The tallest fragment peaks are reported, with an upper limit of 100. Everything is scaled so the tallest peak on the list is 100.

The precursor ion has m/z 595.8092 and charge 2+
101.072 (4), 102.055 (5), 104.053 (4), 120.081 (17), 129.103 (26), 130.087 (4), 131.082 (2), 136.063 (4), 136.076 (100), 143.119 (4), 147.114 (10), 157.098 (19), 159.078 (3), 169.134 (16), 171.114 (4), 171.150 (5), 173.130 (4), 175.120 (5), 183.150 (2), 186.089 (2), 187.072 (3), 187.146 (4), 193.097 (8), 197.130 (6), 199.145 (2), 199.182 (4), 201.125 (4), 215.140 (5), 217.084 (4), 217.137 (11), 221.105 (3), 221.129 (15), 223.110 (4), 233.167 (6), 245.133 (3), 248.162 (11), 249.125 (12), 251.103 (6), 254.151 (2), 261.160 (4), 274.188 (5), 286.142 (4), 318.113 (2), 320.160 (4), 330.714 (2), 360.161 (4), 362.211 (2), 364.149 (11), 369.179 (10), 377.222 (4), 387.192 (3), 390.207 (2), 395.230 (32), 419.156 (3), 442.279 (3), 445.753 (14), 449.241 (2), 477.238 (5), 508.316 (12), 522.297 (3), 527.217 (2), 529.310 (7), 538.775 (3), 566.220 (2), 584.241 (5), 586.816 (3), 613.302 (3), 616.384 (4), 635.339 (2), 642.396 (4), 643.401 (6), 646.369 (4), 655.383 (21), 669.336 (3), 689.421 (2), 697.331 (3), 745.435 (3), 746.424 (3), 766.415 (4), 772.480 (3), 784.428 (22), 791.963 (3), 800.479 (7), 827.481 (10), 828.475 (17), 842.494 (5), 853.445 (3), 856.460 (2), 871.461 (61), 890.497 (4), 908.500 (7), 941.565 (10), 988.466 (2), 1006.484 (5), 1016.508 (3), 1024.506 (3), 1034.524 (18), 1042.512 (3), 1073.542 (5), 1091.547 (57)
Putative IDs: {"VGYSEFIFTK": "99%"}
Modified residues: none
Calculated mass: 1189.6019 Da
Mass error: +1.6 ppm
Matched intensity: 57%
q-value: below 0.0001
Protein match: Flagellar biosynthesis protein FlhF (SAMN02745219_01568, A0A1M6FVQ5)
Protein positions: 359-368
Order not fixed by the main ion series: none
Identified fragments:
ion	m/z
Imm-E	102.055
Imm-F	120.081
a2	129.103
y1-NH3	130.087
Imm-Y	136.076
y1	147.114
b2	157.098
int SE	217.084
int YS-CO	223.110
int FI-CO	233.167
y2	248.162
int YS	251.103
int FI	261.160
b3	320.160
y3-H2O	377.222
int EFI	390.207
y3	395.230
int SEFI	477.238
y4	508.316
int YSEF	527.217
y5	655.383
y6-H2O	766.415
y6	784.428
y7-H2O	853.445
y7	871.461
y8-H2O	1016.508
y8	1034.524
y9-H2O	1073.542
y9	1091.547
Probably mixed in: TFLGQISPLGR (2+), giving y1 175.120, b2 249.125, b3 362.211, y4 442.279, y5 529.310, y6 642.396, y8 827.481

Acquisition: Biological source: Desulfofundulus sp. TPOSR. Sample conditions: strain: TPOSR (DSM 110707); genome: GCF_011393055.1; material: cells; treatment: lactate (20 mM) as electron donor; time: mid-exponential phase. Proteins were cut into peptides with trypsin. Precursors were fragmented using HCD; instrument: Orbitrap Exploris 480.